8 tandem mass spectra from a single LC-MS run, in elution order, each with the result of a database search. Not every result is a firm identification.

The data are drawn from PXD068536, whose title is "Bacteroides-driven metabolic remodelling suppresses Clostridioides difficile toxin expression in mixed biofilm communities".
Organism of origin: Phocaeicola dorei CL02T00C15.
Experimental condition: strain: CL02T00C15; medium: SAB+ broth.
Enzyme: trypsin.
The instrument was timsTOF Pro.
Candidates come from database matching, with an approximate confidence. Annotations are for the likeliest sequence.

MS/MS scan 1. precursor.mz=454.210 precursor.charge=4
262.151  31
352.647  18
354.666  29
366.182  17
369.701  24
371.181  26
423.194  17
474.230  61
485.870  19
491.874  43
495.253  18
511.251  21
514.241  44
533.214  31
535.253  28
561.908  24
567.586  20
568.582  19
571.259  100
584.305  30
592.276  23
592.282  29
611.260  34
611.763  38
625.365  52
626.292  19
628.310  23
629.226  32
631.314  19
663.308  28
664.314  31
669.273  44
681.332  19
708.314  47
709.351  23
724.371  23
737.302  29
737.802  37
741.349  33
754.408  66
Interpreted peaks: 571.26 -> y5+, 708.31 -> y6+, 514.24 -> y4+, 491.87 -> y12+++, 611.76 -> y10++ isotope, 737.80 -> y12++ isotope, 611.26 -> y10++, 262.15 -> y2+, 737.30 -> y12++, 354.67 -> y6++, 567.59 -> y14+++, 423.19 -> y7++
Candidate peptides:
#1 INIHN[+0.9840]NFDHHGHDSR 45%
#2 INIHNN[+0.9840]FDHHGHDSR 25%
#3 IN[+0.9840]IHNNFDHHGHDSR 25%
The peaks do not settle the modification site.
Measured neutral mass: 1812.811 Da

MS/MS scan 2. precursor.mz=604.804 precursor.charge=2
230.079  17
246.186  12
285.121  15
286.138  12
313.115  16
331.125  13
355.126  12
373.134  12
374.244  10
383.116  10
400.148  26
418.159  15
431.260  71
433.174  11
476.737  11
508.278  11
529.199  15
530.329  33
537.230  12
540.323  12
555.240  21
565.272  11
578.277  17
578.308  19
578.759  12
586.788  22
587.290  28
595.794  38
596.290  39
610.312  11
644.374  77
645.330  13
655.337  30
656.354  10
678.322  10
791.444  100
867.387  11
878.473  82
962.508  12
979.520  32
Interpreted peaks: 791.44 -> y8+, 878.47 -> y9+, 644.37 -> y7+, 431.26 -> y5+, 596.29 -> parent-NH3++, 595.79 -> parent-H2O++, 530.33 -> y6+, 979.52 -> y10+, 400.15 -> b4-H2O+, 230.08 -> b2+, 313.12 -> b3-H2O+, 418.16 -> b4+, 331.13 -> b3+, 962.51 -> y10-NH3+, 374.24 -> y4+
Candidate peptides:
#1 N[+0.9840]NTSFNVGAGVK 65%
#2 NN[+0.9840]TSFNVGAGVK 35%
The peaks do not settle the modification site.
Protein: Membrane protein (CE91St7_17410, A0A076IZG6) | Measured neutral mass: 1207.593 Da

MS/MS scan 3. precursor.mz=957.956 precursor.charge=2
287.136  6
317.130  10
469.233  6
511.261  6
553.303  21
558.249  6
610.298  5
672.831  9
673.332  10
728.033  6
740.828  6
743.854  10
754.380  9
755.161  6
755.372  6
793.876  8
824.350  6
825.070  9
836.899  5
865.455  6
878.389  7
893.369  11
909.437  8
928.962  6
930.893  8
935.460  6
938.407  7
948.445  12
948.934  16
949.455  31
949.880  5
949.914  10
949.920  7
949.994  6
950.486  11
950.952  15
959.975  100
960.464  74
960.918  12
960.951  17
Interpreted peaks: 948.93 -> parent-NH3++, 948.45 -> parent-H2O++, 511.26 -> y4+
Candidate peptides:
#1 MNTINNGEETVTVSYNK picked at isotope +1 50%
Measured neutral mass: 1913.897 Da (M+1 peak)

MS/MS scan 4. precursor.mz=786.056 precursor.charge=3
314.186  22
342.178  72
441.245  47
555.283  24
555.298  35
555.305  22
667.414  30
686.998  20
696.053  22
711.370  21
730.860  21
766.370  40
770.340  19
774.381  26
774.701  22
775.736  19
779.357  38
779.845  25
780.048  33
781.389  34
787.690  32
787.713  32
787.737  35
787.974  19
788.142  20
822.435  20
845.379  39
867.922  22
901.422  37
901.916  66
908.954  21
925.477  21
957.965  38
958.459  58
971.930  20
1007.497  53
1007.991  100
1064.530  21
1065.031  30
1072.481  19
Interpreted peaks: 1007.99 -> y18++, 342.18 -> b3+, 901.92 -> y16++, 958.46 -> y17++, 441.25 -> b4+, 845.38 -> y15++, 780.05 -> parent-H2O+++, 667.41 -> b6+, 1065.03 -> y19++ isotope, 779.85 -> y14++, 314.19 -> a3+, 1064.53 -> y19++
Candidate peptides:
#1 NNIVLLMGHGNPDENYNAN[+0.9840]KK 20%
#2 NNIVLLMGHGNPDENYN[+0.9840]ANKK 20%
#3 NNIVLLMGHGNPDENYNANKK picked at isotope +1 20%
#4 NNIVLLMGHGNPDEN[+0.9840]YNANKK 15%
Measured neutral mass: 2355.146 Da

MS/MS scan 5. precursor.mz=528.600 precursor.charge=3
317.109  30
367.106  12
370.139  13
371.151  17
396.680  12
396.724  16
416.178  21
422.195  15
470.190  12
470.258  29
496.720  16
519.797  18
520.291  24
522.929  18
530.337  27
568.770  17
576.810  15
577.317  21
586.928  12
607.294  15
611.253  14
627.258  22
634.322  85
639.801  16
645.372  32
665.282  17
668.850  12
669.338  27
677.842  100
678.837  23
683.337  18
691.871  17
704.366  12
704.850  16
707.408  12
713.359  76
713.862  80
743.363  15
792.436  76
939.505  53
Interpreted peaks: 677.84 -> y11++, 634.32 -> y10++, 713.86 -> y12++ isotope, 792.44 -> y6+, 713.36 -> y12++, 939.51 -> y7+, 645.37 -> y5+, 317.11 -> internal SN[+0.9840]N, 470.26 -> y7++, 530.34 -> y4+, 669.34 -> y11-NH3++, 416.18 -> internal SN[+0.9840]NV, 577.32 -> y9++ isotope, 519.80 -> y8++, 522.93 -> parent-NH3+++, 396.72 -> y6++, 704.85 -> y12-NH3++, 576.81 -> y9++, 704.37 -> y12-H2O++
Candidate peptides:
#1 GTASN[+0.9840]NVFFDINKR 90%
#2 GTASNN[+0.9840]VFFDINKR 10%
The peaks do not settle the modification site.
PTMs: deamidation on N5 | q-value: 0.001 | Measured neutral mass: 1582.778 Da

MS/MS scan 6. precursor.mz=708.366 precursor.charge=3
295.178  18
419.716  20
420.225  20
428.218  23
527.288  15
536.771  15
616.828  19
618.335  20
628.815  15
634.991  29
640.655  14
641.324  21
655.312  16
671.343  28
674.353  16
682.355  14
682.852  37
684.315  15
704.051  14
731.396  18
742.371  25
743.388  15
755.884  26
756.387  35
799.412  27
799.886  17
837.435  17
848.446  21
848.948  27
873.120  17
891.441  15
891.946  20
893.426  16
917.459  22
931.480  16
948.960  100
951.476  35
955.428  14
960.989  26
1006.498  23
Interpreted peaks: 948.96 -> y18++, 742.37 -> y14++, 891.95 -> y17++ isotope, 684.32 -> y13-NH3++, 527.29 -> b5+, 891.44 -> y17++
Candidate peptides:
#1 LIDGQLVQHGN[+0.9840]GIMLDGDVK 35%
Measured neutral mass: 2122.076 Da

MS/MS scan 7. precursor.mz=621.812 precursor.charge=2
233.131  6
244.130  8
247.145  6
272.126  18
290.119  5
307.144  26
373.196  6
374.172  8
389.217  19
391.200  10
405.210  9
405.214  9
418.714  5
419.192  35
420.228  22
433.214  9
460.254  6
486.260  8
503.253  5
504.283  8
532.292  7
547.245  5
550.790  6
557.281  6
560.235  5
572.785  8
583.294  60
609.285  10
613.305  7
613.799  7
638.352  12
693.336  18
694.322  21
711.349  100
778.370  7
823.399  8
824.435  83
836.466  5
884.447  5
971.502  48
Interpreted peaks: 609.29 -> y5+
Candidate peptides:
#1 DYQLLFGEEK picked at isotope +1 50%
Measured neutral mass: 1241.609 Da (M+1 peak)

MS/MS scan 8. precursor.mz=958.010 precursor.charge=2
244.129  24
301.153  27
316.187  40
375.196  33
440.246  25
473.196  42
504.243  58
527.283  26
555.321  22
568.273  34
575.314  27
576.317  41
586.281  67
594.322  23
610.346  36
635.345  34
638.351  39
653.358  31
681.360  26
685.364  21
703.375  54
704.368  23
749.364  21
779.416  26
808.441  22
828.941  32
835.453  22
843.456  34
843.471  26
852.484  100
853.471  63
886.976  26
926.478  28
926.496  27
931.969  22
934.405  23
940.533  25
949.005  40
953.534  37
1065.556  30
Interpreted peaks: 586.28 -> b7+, 703.38 -> y6+, 473.20 -> b6+, 949.01 -> parent-H2O++, 568.27 -> b7-H2O+, 843.46 -> y16++, 375.20 -> y3+, 575.31 -> y5+, 301.15 -> b4+, 886.98 -> y17++, 685.36 -> y6-H2O+
Candidate peptides:
#1 AASAN[+0.9840]GITGEILLQSLEAR 65%
Measured neutral mass: 1914.005 Da